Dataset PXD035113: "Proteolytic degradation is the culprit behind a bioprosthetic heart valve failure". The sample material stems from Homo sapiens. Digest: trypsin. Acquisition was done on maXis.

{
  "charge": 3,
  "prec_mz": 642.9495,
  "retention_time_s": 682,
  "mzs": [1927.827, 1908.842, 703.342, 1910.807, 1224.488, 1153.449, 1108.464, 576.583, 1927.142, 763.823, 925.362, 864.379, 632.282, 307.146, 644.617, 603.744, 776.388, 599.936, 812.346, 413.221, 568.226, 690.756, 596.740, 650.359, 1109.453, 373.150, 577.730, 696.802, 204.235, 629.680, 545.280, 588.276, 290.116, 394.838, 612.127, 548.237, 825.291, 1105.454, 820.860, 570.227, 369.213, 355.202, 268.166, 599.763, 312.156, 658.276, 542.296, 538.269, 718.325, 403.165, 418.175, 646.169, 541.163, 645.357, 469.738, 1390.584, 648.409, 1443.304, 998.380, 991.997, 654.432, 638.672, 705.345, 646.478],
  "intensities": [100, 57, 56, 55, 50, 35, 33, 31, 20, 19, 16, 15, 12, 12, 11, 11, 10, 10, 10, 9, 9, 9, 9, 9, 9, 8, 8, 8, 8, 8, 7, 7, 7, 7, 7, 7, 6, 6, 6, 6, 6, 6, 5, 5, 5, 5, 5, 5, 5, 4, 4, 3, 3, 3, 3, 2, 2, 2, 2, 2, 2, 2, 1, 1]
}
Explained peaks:
* 268.166 = internal PGL
* 290.116 = y2-NH3
* 307.146 = y2
* 403.165 = internal LEC[Carbamidomethyl]
* 418.175 = y3-H2O
* 538.269 = b5
* 568.226 = b10-H2O(2+)
* 588.276 = y5-H2O
* 599.936 = y16(3+)
* 603.744 = b11-H2O(2+)
* 703.342 = y6
* 763.823 = y13(2+)
* 998.380 = b9-H2O
* 1153.449 = b10
* 1224.488 = b11
Possible peptides:
  EASIHASC[Carbamidomethyl]C[Carbamidomethyl]HAPGLEC[Carbamidomethyl]K (90%)
Formula: C77H123N25O27S3
Mass error: +4.4 ppm
Cleavages seen: 6 of 16
From protein: Proprotein convertase subtilisin/kexin type 9 (PCSK9, Q8NBP7)
Protein positions: 593-609
Measured neutral mass: 1925.827 Da
Stretches of unproven order: A2-I4, A6-H10, P12-E15, C16-K17